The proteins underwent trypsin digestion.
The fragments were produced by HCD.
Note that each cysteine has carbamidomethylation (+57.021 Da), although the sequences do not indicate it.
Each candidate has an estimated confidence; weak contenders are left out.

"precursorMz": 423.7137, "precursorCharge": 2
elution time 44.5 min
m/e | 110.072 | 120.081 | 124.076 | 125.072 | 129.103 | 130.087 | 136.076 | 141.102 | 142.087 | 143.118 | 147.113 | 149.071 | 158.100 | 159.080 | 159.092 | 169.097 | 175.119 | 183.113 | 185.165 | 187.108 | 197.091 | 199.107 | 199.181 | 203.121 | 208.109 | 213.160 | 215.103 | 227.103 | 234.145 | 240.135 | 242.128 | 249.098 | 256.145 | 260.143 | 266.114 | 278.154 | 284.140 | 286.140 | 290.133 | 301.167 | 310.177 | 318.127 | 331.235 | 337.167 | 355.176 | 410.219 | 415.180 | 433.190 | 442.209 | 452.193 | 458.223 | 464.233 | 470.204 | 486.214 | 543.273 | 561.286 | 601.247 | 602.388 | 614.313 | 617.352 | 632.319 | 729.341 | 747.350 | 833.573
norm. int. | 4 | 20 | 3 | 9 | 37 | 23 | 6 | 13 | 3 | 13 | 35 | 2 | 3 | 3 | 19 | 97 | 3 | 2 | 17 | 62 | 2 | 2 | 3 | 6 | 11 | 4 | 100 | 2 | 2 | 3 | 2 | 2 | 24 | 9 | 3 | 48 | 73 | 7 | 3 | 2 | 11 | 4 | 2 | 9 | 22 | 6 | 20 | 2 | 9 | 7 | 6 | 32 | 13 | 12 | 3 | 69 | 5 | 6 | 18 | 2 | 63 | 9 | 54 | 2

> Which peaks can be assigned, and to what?
129.103	y1-H2O
130.087	y1-NH3
141.102	AP-CO internal
147.113	y1
159.092	W immonium
169.097	AP internal
187.108	a2
197.091	b2-H2O
215.103	b2
256.145	PW-CO internal
260.143	y2-H2O
278.154	y2
284.140	PW internal
286.140	b3
290.133	WM-CO internal
318.127	WM internal
355.176	APW internal
415.180	PWM internal
464.233	y3
470.204	DAPW internal
486.214	APWM internal
543.273	y4-H2O
561.286	y4
632.319	y5
729.341	y6-H2O
747.350	y6

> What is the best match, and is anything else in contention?
VDAPWMK (high, 99%)

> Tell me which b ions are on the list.
b2 and b3.

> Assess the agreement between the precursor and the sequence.
We calculate m/z 423.7126, so the error is +2.7 ppm.

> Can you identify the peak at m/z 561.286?
m/z 561.286 is labelled y4, which refers to the last 4 residues (PWMK), charge 1+.

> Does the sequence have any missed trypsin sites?
Count: 0.